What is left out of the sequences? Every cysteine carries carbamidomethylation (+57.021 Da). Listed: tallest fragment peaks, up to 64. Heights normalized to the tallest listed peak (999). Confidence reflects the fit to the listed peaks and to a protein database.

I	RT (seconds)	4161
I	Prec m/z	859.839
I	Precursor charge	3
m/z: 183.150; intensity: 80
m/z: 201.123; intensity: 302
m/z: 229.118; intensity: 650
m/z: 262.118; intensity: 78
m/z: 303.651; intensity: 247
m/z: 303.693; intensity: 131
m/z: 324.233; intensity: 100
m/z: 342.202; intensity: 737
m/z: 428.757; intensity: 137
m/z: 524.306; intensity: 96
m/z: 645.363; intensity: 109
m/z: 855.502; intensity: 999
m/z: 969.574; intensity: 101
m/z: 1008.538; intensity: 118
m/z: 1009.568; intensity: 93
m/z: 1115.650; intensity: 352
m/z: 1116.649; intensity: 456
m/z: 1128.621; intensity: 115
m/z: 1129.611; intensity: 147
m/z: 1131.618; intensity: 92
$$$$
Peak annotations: y7 (645.363), y9 (855.502), y11 (1115.650), b2 (229.118), b3 (342.202), a2 (201.123), int. PIIEA (524.306), y11 M+1 (1116.649)
Best candidate: DLILPIIEAVASQVFIPLTVGGGVR, weak

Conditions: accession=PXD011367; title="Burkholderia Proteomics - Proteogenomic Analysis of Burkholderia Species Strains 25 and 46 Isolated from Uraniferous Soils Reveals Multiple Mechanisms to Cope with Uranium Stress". Origin (species): Burkholderia sp. H5.7(2011). The proteins underwent trypsin digestion. Spectrometer: Q Exactive.